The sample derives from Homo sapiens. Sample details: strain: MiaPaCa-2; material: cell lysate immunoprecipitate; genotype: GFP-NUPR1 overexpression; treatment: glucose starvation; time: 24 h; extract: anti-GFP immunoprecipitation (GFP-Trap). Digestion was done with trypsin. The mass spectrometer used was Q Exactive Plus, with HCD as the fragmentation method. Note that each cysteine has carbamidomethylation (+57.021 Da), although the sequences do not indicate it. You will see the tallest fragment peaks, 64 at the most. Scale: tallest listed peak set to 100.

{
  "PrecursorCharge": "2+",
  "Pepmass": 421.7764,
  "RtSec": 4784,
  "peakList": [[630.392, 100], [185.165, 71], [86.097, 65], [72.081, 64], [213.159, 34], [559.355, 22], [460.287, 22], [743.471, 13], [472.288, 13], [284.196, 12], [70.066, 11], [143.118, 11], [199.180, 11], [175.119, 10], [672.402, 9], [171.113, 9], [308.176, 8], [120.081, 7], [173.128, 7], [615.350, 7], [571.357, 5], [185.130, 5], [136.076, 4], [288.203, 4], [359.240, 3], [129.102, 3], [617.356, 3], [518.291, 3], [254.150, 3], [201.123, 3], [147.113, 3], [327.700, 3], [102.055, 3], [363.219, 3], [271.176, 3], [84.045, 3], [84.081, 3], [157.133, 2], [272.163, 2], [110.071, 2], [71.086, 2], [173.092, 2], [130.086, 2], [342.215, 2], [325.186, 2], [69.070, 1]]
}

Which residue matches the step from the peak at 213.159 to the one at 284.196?
Subtraction gives 71.037, which matches the residue mass of alanine (A) (71.037).

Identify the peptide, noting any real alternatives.
VLAVTAIR [0.99]

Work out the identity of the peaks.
[(72.081, "imm(V)"), (86.097, "imm(L/I)"), (143.118, "internal-AV-CO"), (157.133, "internal-LA-CO"), (171.113, "internal-AV"), (173.092, "internal-TA"), (173.128, "internal-VT-CO"), (175.119, "y1"), (185.130, "internal-LA"), (185.165, "a2"), (201.123, "internal-VT"), (213.159, "b2"), (271.176, "y2-NH3"), (284.196, "b3"), (288.203, "y2"), (342.215, "y3-NH3"), (359.240, "y3"), (460.287, "y4"), (559.355, "y5"), (630.392, "y6"), (743.471, "y7")]

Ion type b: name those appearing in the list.
b2 and b3.

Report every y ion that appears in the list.
y1, y2, y3, y4, y5, y6 and y7.